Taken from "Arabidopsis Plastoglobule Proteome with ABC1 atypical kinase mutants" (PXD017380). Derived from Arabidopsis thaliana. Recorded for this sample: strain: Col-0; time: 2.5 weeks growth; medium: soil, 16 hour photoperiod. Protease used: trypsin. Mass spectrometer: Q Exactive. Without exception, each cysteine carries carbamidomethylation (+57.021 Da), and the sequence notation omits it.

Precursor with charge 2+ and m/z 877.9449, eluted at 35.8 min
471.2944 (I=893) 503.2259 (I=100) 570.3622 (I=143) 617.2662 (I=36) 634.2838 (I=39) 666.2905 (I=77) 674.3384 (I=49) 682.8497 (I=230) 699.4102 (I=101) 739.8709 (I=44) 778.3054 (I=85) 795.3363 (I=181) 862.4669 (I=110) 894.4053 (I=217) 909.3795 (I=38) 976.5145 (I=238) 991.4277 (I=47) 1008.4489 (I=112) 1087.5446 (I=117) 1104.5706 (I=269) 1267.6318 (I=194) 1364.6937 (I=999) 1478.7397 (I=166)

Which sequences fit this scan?
LYNPYQNYEVPINK - firm, 99%

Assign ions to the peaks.
471.29 is y4 | 503.23 is int(NPYQ) | 570.36 is y5 | 634.28 is b5-NH3 | 666.29 is int(PYQNY) | 674.34 is y11-NH3++ | 682.85 is y11++ | 699.41 is y6 | 739.87 is y12++ | 795.34 is int(PYQNYE) | 862.47 is y7 | 976.51 is y8 | 1087.54 is y9-NH3 | 1104.57 is y9 | 1267.63 is y10 | 1364.69 is y11 | 1478.74 is y12

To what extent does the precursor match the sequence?
Referenced to the computed m/z of 877.9410, the error is +4.4 ppm.

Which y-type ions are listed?
y4, y5, y6, y7, y8, y9, y10, y11 and y12.

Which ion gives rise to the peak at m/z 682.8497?
The peak at m/z 682.8497 is y11++: the last 11 residues (PYQNYEVPINK), charge 2+.

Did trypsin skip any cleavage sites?
No missed sites.